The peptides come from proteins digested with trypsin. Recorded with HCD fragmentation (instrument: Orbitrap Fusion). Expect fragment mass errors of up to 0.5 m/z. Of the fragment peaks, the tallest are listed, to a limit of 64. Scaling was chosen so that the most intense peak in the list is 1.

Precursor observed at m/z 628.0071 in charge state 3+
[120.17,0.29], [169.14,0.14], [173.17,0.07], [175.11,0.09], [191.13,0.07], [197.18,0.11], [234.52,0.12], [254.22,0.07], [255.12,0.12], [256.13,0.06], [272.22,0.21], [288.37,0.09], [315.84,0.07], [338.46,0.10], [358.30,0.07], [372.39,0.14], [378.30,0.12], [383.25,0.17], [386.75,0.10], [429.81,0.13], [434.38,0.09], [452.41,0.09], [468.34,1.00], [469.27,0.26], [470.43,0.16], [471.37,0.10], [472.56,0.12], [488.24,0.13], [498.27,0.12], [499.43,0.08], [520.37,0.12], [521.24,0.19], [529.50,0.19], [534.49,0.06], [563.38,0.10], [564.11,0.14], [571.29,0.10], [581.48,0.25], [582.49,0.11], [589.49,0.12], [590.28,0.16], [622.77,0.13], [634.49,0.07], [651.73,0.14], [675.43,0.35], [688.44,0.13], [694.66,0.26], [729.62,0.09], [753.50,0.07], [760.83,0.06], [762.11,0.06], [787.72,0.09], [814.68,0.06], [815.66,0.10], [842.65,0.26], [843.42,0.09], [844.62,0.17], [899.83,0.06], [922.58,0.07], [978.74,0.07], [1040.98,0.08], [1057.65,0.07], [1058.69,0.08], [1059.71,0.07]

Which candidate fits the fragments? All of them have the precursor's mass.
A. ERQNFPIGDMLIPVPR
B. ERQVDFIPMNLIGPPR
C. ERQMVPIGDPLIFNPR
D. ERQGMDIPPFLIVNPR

ERQNFPIGDMLIPVPR, listed as A.

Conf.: almost certain
Marked peaks: 120.17 is imm F, 175.11 is y1, 254.22 is y2-18, 272.22 is y2, 338.46 is b5(2+), 386.75 is b6(2+), 468.34 is y4, 469.27 is y4 iso1, 520.37 is b9-18(2+), 529.50 is b9(2+), 581.48 is y5, 582.49 is y5 iso1, 651.73 is b11(2+), 675.43 is b5, 694.66 is y6, 922.58 is y8-18, 1057.65 is b9